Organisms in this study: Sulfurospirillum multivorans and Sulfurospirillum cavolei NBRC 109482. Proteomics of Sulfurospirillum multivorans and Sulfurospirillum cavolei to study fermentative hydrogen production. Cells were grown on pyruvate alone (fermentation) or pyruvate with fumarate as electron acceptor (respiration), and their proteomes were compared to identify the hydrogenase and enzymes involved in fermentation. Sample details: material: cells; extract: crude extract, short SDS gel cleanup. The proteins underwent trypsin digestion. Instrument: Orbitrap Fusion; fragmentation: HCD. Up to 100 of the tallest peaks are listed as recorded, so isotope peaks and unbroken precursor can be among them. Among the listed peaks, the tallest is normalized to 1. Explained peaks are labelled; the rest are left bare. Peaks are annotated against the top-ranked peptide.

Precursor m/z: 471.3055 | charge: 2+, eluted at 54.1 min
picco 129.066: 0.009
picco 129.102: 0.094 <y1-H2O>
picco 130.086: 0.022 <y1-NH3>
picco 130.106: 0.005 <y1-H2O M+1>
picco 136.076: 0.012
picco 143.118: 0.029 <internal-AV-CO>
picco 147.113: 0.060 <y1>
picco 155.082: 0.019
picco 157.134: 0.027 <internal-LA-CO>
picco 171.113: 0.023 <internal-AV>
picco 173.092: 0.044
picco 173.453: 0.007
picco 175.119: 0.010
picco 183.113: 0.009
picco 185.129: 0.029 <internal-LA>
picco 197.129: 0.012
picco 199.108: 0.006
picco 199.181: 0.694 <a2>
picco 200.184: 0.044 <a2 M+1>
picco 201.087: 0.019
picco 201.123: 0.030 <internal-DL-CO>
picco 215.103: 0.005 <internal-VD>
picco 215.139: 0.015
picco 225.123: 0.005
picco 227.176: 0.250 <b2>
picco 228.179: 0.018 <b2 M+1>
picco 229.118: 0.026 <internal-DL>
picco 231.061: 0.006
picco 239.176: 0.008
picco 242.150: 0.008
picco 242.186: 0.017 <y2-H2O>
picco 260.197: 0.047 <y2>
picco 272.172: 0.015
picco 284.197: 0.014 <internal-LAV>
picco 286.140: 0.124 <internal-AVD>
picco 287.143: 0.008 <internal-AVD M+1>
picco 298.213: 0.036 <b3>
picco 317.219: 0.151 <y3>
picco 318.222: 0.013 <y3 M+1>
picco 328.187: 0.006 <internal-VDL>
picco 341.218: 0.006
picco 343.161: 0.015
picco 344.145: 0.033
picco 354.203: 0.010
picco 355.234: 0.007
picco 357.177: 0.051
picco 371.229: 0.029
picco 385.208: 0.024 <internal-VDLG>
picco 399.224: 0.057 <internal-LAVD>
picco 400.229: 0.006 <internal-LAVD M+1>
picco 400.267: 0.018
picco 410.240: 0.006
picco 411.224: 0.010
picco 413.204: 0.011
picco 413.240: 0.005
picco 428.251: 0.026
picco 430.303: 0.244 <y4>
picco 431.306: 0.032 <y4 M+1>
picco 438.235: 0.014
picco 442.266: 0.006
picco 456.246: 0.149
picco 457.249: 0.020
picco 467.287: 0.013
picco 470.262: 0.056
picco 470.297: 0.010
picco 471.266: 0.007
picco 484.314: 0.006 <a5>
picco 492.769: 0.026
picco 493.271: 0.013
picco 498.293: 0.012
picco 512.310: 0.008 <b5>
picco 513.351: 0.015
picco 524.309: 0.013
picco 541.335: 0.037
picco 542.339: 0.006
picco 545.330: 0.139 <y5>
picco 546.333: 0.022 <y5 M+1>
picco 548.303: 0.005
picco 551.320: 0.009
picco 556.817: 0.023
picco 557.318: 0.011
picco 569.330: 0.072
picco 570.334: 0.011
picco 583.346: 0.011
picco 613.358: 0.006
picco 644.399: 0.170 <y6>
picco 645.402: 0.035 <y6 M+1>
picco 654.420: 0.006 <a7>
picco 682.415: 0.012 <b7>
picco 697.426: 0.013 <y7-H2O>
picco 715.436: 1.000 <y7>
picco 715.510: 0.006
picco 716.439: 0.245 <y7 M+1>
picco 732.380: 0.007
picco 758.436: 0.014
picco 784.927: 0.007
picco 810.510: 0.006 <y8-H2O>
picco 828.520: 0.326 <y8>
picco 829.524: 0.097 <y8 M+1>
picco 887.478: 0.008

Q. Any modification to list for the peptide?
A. Modifications to report: none.

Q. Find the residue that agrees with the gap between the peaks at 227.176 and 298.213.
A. Gap 71.037: alanine (A), residue mass 71.037.

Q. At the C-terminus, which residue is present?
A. K (lysine).

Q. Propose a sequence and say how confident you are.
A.
* ILAVDLGIK [99%]

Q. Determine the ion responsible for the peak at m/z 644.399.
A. m/z 644.399 is due to y6, that is, the last 6 residues (VDLGIK), charge 1+.

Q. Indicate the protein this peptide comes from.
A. Carbamoyl phosphate synthase small chain (carA, A0AA86E0F3, Sulfurospirillum multivorans), residues 193 to 201.

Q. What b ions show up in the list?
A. b2, b3, b5 and b7.

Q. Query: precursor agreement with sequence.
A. The m/z should be 471.3051 in theory, so the error is +0.8 ppm.